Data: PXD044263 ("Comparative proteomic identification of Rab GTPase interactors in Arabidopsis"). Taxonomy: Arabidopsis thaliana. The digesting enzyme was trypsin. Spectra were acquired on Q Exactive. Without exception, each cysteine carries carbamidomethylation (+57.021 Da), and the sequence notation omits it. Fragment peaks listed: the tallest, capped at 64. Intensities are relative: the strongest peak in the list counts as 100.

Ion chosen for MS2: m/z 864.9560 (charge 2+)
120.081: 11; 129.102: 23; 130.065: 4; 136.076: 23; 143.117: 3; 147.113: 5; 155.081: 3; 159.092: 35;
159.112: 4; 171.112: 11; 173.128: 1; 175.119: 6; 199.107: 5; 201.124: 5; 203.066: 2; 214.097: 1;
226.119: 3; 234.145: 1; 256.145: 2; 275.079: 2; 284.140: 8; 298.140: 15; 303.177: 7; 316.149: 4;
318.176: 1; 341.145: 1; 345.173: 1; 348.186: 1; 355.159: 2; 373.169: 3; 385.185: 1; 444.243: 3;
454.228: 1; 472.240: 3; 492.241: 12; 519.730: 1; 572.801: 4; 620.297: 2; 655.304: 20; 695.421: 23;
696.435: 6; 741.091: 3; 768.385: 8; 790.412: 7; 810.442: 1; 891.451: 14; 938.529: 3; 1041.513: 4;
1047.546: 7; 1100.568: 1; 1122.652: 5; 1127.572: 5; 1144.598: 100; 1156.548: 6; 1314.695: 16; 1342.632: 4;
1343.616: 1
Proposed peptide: DSIVGLPGVTGLSTEQR [0.99]
Monoisotopic mass: 1727.9054 Da; Precursor mass error: -4.6 ppm; Matched intensity: 48%; Bond coverage: 11 of 16; Measured neutral mass: 1727.897 Da; Residues the ladder does not order: D1-S2, G8-V9, G11-L12, S13-E15
Peak labels:
y1	175.119
y2	303.177
y5	620.297
y7	790.412
y8	891.451
y10	1047.546
y11	1144.598
y11++	572.801
y13	1314.695
b2	203.066
b3	316.149
b5	472.240
y11-NH3	1127.572
b3-H2O	298.140
b5-H2O	454.228
a5	444.243
int(GL-CO)	143.117
int(PG)	155.081
int(GL)	171.112
int(SI-CO)	173.128
int(SI)	201.124